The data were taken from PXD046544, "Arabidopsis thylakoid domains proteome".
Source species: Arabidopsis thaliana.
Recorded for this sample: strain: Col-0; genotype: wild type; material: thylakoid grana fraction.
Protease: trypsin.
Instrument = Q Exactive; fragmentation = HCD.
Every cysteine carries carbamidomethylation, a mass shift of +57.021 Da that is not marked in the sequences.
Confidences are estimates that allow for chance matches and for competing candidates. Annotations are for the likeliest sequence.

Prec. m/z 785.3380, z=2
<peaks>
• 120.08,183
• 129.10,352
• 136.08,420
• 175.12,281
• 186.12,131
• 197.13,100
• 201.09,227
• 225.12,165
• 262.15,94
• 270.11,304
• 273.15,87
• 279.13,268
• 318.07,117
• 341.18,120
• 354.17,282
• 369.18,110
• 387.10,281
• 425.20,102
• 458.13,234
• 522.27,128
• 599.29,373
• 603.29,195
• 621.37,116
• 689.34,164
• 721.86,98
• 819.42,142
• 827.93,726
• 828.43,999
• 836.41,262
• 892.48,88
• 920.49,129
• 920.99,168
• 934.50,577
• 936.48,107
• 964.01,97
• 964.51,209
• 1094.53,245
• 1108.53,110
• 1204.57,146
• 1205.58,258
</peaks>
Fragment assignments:
- immonium F, 120.08
- y(1), 175.12
- b(2), 318.07
- b(3)-H2O, 387.10
- b(4)-H2O, 458.13
- y(5), 621.37
- y(8), 934.50
- y(9), 1094.53
Peptide call: (+27.99)-CESACPTDFLSVR
Confidence: 30%
Precursor neutral mass: 1568.661 Da